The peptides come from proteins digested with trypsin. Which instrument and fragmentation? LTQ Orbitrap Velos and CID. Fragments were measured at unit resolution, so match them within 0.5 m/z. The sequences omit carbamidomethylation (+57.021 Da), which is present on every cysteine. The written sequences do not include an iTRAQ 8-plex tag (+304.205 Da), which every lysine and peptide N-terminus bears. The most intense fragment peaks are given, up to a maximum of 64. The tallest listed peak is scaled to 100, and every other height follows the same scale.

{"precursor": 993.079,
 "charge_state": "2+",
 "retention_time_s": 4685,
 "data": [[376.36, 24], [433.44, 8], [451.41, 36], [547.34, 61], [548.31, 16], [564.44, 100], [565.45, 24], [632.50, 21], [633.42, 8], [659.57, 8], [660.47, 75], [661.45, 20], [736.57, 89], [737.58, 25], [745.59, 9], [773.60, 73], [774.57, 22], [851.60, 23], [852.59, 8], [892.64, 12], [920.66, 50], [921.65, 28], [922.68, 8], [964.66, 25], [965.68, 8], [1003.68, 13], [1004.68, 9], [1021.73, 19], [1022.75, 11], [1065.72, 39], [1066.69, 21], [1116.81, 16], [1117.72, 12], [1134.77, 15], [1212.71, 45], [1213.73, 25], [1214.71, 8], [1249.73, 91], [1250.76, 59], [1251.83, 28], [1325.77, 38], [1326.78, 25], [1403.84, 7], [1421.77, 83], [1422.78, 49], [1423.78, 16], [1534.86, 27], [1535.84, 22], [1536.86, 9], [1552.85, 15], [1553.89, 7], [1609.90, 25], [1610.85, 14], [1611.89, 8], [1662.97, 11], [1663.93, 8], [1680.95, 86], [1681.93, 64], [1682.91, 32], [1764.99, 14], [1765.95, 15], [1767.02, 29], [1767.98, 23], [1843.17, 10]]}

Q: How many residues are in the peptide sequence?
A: Residues: 13.

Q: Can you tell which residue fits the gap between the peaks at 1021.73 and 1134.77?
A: Difference 113.04, in line with leucine or isoleucine (L/I) (residue mass 113.08).

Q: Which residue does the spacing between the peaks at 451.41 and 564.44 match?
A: Delta = 113.03; match: leucine or isoleucine (L/I) (residue mass 113.08).

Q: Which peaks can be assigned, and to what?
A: 564.44 [y2]; 1249.73 [b9]; 736.57 [y4]; 1421.77 [b11]; 660.47 [b4]; 773.60 [b5]; 547.34 [b3]; 1250.76 [b9 iso1]; 920.66 [b6]; 1422.78 [b11 iso1]; 1212.71 [y8]; 1065.72 [y7]; 1325.77 [y9]; 451.41 [y1]; 921.65 [b6 iso1]; 1534.86 [b12]; 1609.90 [y12]; 737.58 [y4 iso1]; 1213.73 [y8 iso1]; 964.66 [y6]; 1326.78 [y9 iso1]; 565.45 [y2 iso1]; 376.36 [b1]; 851.60 [y5]; 774.57 [b5 iso1]; 1535.84 [b12 iso1]; 632.50 [a4]; 1066.69 [y7 iso1]; 1021.73 [b7]; 548.31 [b3 iso1]; 1134.77 [b8]; 1552.85 [y11]; 1610.85 [y12 iso1]; 1003.68 [b7-H2O]; 1022.75 [b7 iso1]; 1004.68 [b7-H2O iso1]; 745.59 [a5]; 433.44 [b2]; 965.68 [y6 iso1]; 852.59 [y5 iso1]; 1403.84 [b11-H2O]; 1553.89 [y11 iso1]

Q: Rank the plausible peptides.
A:
1. AGNILFTLDGDIK: almost certain, 99%